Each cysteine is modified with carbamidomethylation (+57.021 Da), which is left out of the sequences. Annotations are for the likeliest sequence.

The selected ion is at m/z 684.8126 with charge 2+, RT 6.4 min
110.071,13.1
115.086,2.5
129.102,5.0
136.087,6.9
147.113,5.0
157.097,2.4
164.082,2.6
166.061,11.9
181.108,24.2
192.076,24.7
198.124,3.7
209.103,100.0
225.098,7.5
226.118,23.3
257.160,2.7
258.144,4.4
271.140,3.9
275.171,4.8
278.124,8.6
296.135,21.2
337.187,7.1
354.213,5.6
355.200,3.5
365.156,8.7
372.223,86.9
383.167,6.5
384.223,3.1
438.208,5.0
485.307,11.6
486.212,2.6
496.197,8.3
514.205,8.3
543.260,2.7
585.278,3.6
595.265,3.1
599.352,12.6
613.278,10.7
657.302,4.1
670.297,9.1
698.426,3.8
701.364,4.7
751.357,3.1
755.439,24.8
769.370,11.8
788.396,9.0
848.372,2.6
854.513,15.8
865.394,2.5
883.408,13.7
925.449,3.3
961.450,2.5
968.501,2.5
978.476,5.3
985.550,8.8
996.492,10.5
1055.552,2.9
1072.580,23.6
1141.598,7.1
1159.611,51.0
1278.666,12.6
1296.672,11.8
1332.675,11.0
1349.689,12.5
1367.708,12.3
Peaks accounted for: H immonium (110.071) | y1-H2O (129.102) | y1 (147.113) | a2 (198.124) | b2 (226.118) | y7 (848.372)
Candidate: QPGHTNYSSYSK (prob. 0.90)
Mods: none | Chemical formula: C59H85N17O21 | Calculated monoisotopic mass: 1367.6106 Da

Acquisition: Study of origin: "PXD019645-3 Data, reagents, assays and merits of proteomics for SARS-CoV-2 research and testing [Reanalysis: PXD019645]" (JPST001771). The sample: material: cells. The peptides result from digestion with trypsin. Source instrument: Orbitrap Fusion Lumos.